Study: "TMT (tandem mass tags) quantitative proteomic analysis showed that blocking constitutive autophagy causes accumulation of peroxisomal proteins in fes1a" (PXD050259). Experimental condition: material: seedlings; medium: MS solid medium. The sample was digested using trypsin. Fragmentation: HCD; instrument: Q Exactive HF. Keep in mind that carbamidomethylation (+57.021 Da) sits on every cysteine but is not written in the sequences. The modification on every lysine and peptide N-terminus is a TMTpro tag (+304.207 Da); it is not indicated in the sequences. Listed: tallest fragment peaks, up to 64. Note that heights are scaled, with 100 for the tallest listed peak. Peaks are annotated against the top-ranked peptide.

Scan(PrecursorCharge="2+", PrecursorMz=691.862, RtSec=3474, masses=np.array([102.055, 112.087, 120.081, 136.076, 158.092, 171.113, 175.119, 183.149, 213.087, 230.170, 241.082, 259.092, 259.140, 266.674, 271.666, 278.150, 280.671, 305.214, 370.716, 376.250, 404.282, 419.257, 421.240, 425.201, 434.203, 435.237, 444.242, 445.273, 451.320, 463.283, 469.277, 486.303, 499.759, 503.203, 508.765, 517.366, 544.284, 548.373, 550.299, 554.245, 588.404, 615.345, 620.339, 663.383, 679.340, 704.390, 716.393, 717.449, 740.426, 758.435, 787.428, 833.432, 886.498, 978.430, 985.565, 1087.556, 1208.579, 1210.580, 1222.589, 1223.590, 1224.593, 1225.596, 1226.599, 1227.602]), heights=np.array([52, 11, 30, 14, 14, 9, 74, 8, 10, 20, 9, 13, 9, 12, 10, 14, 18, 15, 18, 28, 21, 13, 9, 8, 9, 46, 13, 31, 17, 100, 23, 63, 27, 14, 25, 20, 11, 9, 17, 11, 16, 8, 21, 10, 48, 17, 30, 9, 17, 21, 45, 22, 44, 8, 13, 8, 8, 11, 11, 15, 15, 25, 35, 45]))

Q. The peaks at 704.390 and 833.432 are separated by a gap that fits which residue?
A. Gap of 129.042 observed, consistent with residue mass 129.043 for glutamate (E).

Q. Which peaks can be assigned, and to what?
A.
* 175.119 = y1+
* 550.299 = y4+
* 679.340 = y5+
* 419.257 = b1+
* 704.390 = b4+
* 833.432 = b5+
* 158.092 = y1-NH3+
* 434.203 = y3-NH3+
* 102.055 = imm E
* 112.087 = imm R-NH3
* 120.081 = imm F
* 305.214 = whole tag

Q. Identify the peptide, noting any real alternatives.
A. NLGDEVFER
Conf.: very likely

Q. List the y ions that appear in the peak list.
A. y1, y4 and y5.

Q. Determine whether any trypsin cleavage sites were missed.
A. No missed sites.

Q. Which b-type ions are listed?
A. b1, b4 and b5.